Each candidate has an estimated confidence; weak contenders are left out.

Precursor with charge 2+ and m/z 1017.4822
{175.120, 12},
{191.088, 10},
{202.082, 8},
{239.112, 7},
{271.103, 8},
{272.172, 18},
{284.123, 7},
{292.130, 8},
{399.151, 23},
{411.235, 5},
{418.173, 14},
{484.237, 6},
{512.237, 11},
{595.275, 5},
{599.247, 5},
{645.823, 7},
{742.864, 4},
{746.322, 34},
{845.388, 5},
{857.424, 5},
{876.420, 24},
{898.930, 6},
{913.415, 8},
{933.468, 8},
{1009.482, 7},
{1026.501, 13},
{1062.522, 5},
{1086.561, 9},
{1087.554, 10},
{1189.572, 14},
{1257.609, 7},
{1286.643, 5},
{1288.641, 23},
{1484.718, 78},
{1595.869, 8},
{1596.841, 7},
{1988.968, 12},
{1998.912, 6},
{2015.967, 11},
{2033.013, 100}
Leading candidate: YQVM(+15.99)IESSFPSEAGTMLK
Match confidence: low
Competing matches: none found
Peak assignments: 292.130: b2 | 933.468: y9 | 1062.522: y10-H2O

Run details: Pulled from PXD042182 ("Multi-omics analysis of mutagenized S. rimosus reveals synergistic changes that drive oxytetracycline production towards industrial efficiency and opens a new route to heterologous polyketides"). Sample: Streptomyces rimosus subsp. rimosus. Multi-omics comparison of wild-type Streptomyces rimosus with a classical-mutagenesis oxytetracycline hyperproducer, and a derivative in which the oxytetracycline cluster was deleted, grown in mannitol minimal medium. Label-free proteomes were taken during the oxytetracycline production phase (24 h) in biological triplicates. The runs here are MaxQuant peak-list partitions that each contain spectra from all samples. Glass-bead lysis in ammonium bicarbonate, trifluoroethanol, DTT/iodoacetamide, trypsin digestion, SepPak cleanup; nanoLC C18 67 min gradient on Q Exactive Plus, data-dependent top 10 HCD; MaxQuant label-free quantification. Experimental condition: material: cells. The proteins had been digested by trypsin. Multiply charged fragments may be listed at their singly charged m/z, since the data were charge-deconvoluted.